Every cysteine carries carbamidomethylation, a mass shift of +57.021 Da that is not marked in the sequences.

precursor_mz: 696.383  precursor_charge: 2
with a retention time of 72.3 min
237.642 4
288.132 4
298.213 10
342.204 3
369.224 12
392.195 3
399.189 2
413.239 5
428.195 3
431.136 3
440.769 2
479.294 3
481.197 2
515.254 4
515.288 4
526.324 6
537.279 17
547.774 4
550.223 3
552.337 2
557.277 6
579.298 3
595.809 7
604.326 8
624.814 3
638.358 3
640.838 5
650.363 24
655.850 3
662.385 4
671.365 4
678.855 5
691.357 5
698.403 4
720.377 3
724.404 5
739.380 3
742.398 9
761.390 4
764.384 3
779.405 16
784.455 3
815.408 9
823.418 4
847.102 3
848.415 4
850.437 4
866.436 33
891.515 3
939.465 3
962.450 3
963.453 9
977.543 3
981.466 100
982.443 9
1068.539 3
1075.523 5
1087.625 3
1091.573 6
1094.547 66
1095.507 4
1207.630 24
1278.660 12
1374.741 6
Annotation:
- y(4), 537.28
- y(5), 650.36
- y(6), 779.41
- y(7), 866.44
- y(8), 981.47
- y(9), 1094.55
- y(9)(2+), 547.77
- y(10), 1207.63
- y(10)(2+), 604.33
- y(11), 1278.66
- b(3), 298.21
- b(5), 526.32
- b(7), 742.40
- y(6)-H2O, 761.39
- y(8)-H2O, 963.45
- y(10)-NH3(2+), 595.81
- internal LLD, 342.20
- internal ALLD, 413.24
Proposed peptide: LALLDSEINTFR
Estimated confidence: confident
Cleavages seen: 8 of 11 | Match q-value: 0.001 | Measured neutral mass: 1390.751 Da

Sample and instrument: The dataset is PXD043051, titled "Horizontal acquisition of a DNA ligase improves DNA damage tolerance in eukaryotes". Source organism: Adineta vaga. The sample: material: whole animal soluble protein extract. Digestion of the proteins employed trypsin. MS instrument: timsTOF Pro.